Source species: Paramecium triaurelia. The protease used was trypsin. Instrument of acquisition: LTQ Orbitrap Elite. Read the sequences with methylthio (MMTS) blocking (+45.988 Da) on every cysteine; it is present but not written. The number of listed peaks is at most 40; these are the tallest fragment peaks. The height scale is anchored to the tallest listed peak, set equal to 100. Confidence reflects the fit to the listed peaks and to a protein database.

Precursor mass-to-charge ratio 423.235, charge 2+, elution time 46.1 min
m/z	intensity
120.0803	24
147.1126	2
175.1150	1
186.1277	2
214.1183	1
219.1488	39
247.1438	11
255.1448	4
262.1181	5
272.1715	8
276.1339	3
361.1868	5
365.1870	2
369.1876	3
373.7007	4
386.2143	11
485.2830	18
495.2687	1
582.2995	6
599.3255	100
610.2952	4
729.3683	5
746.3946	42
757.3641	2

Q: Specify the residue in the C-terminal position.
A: Arginine, written R.

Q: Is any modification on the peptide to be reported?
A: No modification to report.

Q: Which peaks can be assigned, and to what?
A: 272.17 y2, 386.21 y3, 485.28 y4, 599.33 y5, 746.39 y6, 373.70 y6(2+), 247.14 b2, 361.19 b3, 255.14 y2-NH3, 369.19 y3-NH3, 582.30 y5-NH3, 729.37 y6-NH3, 365.19 y6-NH3(2+), 219.15 a2, 214.12 internal-NV, 262.12 internal-FN, 120.08 imm(F)

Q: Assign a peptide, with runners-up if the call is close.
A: {"VFNVNPR": "99%"}

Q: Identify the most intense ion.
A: It is y5 at m/z 599.3255: the last 5 residues (NVNPR), charge 1+.

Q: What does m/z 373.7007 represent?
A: mz=373.7007; ion=y6(2+); description=the last 6 residues (FNVNPR), charge 2+

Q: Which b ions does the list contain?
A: b2 and b3.

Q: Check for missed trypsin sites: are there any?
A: It has none.